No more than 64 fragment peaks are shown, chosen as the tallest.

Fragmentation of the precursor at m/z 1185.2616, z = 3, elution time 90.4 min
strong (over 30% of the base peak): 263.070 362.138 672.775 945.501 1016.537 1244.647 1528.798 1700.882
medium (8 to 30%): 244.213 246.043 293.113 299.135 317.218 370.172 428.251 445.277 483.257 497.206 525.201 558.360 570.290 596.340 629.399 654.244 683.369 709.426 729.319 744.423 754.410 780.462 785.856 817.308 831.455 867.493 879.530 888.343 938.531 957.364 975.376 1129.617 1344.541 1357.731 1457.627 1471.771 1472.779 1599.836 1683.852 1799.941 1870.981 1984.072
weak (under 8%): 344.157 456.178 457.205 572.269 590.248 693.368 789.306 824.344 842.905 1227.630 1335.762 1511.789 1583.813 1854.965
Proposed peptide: DM[Oxidation]VYEYASPSNALILAVTAGNIDIANSDALQVAK (0.99)
PTMs: oxidation on M2; Elemental formula: C155H249N39O54S; Monoisotopic mass: 3552.7658 Da; Precursor error: -0.8 ppm; Matched intensity: 81%; Bond coverage: 27 of 33; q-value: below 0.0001; Order taken from the database: D1-M2, P9-A12, V32-K34
Peak assignments:
263.070 → b2
293.113 → int. YE
299.135 → int. PSN
317.218 → y3
344.157 → int. TAGN
362.138 → b3
370.172 → int. PSNA
428.251 → y4-17
445.277 → y4
456.178 → int. YEY
483.257 → int. PSNAL
497.206 → a4
525.201 → b4
558.360 → y5
590.248 → b5-64
596.340 → int. PSNALI
629.399 → y6
654.244 → b5
744.423 → y7
789.306 → a6
817.308 → b6
824.344 → b7-64
831.455 → y8
888.343 → b7
945.501 → y9
957.364 → b8-18
975.376 → b8
1016.537 → y10
1129.617 → y11
1227.630 → y12-17
1244.647 → y12
1344.541 → b12
1357.731 → y13
1457.627 → b13
1471.771 → y14
1472.779 → y14 isotope
1528.798 → y15
1599.836 → y16
1683.852 → y17-17
1700.882 → y17
1799.941 → y18
1870.981 → y19
1984.072 → y20

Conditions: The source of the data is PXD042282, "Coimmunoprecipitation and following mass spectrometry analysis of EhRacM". In terms of species, the sample is from Entamoeba histolytica HM-1:IMSS. Digestion was done with trypsin. Spectra were acquired on Orbitrap Fusion Lumos.